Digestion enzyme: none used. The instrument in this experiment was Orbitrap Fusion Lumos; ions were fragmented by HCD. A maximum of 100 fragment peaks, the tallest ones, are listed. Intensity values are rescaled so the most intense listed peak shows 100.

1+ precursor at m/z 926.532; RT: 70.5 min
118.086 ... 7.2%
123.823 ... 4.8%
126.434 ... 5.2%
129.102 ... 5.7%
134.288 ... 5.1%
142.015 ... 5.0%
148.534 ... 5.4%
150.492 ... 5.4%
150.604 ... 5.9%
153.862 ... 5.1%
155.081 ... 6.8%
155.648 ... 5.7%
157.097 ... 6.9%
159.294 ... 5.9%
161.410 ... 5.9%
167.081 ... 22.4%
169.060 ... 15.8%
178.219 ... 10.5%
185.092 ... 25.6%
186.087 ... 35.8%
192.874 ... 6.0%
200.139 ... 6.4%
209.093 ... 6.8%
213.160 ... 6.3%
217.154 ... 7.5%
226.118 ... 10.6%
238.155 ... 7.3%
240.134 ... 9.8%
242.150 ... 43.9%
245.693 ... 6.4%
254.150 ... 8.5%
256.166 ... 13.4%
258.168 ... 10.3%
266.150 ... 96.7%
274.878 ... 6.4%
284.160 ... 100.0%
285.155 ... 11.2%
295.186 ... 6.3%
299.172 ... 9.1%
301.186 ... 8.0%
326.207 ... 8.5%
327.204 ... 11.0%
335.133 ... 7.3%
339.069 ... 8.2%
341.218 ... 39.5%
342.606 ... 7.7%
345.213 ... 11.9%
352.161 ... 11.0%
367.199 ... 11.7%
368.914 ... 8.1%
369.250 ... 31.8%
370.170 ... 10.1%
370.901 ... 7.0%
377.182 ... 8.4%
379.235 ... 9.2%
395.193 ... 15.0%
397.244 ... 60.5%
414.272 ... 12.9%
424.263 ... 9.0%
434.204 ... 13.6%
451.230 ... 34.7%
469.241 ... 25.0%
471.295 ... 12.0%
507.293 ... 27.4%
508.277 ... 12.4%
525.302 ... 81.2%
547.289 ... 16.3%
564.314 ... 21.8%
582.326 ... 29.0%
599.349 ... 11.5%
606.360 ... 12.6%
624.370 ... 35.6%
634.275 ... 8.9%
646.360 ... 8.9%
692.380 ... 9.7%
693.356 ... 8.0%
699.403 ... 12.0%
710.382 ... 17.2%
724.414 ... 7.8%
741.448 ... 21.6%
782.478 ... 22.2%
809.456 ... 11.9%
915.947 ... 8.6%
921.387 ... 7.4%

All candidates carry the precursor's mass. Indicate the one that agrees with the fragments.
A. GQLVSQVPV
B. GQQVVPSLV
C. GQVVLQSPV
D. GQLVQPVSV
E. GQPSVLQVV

(E)
Looking at matched b and y ions, we get 5 for A, 4 for B, 5 for C, 5 for D and 10 for E.

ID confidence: 99%
Peak identities: 284.16 PSV internal | 266.15 PSV-H2O internal | 525.30 PSVLQ internal | 397.24 PSVL internal | 341.22 VLQ internal | 186.09 b2 | 624.37 PSVLQV internal | 451.23 b5-H2O | 582.33 b6 | 469.24 b5 | 564.31 b6-H2O | 741.45 y7 | 710.38 b7 | 345.21 y3 | 809.46 b8 | 327.20 y3-H2O | 352.16 b4-H2O | 370.17 b4 | 692.38 b7-H2O | 693.36 b7-NH3 | 217.15 y2 | 118.09 y1